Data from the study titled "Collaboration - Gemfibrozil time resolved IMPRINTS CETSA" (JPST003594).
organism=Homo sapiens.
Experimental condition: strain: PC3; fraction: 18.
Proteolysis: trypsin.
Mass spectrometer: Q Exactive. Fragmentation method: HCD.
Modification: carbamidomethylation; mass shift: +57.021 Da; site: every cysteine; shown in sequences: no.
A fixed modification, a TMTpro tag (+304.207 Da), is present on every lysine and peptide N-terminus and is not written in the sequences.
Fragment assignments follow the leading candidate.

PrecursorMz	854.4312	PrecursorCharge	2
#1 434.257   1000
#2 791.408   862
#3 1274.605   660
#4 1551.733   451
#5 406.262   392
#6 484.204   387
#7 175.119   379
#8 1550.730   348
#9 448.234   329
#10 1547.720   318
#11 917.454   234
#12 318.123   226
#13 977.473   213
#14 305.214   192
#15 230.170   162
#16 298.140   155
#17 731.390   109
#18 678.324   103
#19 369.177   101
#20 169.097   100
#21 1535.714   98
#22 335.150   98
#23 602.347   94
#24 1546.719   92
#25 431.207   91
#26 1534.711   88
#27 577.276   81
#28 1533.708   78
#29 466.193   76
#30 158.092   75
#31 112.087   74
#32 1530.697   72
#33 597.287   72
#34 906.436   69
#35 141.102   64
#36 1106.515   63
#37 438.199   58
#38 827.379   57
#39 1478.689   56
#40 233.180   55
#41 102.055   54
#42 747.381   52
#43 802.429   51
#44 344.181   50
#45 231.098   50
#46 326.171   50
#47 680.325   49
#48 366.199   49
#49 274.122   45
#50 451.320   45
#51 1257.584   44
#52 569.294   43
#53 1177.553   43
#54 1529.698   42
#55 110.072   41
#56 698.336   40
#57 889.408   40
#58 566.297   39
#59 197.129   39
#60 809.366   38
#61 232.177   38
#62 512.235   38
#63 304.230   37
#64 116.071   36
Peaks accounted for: 175.119 -> y1, 335.150 -> y2, 448.234 -> y3, 577.276 -> y4, 678.324 -> y5, 791.408 -> y6, 906.436 -> y7, 977.473 -> y8, 1106.515 -> y9, 1177.553 -> y10, 1274.605 -> y11, 434.257 -> b1, 602.347 -> b3, 731.390 -> b4, 802.429 -> b5, 917.454 -> b6, 158.092 -> y1-17, 318.123 -> y2-17, 431.207 -> y3-17, 889.408 -> y7-17, 1257.584 -> y11-17, 406.262 -> a1, 141.102 -> int PA-28, 169.097 -> int PA, 231.098 -> int TE, 274.122 -> int LC, 298.140 -> int PAE, 326.171 -> int ITE-18, 344.181 -> int ITE, 369.177 -> int PAEA, 484.204 -> int PAEAD, 597.287 -> int PAEADI, 102.055 -> Imm-E, 112.087 -> Imm-R-17, 305.214 -> whole tag
What it could be:
1. EPAEADITELCR 0.99
Chemical formula: C65[13C]7H119N17[15N]2O26S
Calculated mass: 1706.8470 Da
Intensity explained: 72%
Bond coverage: 11 of 11
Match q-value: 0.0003
Organism: Homo sapiens
Measured neutral mass: 1706.848 Da
Order taken from the database: none